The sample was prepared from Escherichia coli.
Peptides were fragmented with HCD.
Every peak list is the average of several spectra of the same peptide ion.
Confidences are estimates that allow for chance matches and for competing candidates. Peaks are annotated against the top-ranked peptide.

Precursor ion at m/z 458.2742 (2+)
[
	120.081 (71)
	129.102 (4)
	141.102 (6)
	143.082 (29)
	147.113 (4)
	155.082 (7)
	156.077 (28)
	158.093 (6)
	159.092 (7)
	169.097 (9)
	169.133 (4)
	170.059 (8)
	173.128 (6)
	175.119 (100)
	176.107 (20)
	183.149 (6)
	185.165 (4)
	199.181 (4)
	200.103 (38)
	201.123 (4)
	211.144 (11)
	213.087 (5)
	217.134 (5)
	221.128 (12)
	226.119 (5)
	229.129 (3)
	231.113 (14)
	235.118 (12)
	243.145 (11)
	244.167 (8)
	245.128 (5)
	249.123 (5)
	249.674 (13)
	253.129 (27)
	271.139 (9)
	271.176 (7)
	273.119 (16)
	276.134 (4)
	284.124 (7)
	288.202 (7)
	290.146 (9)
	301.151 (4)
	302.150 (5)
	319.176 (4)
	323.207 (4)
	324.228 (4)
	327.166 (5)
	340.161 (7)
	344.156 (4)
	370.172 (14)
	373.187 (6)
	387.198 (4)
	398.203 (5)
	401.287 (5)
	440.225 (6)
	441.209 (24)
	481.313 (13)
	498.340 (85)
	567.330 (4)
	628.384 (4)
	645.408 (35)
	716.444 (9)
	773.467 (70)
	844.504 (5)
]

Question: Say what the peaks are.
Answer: y1 (175.119) | y2 (288.202) | y3 (401.287) | y4 (498.340) | y4(2+) (249.674) | y5 (645.408) | y5(2+) (323.207) | y6 (716.444) | y7 (773.467) | y8 (844.504) | b2 (143.082) | b3 (200.103) | b4 (271.139) | y1-NH3 (158.093) | y2-NH3 (271.176) | y4-NH3 (481.313) | y5-NH3 (628.384) | b4-H2O (253.129) | a4 (243.145) | PL-CO internal (183.149) | PL internal (211.144) | FP-CO internal (217.134) | FP internal (245.128) | GAF internal (276.134) | PLI internal (324.228) | GAFP internal (373.187) | Imm-F (120.081)

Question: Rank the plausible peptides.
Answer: AAGAFPLIR
ID confidence: 99%

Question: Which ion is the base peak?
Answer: m/z 175.119 is labelled y1, which refers to the last residue (R), charge 1+.

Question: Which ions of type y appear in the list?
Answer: y1, y2, y3, y4, y5, y6, y7 and y8.

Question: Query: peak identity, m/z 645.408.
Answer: The peak at m/z 645.408 comes from y5, that is, the last 5 residues (FPLIR), charge 1+.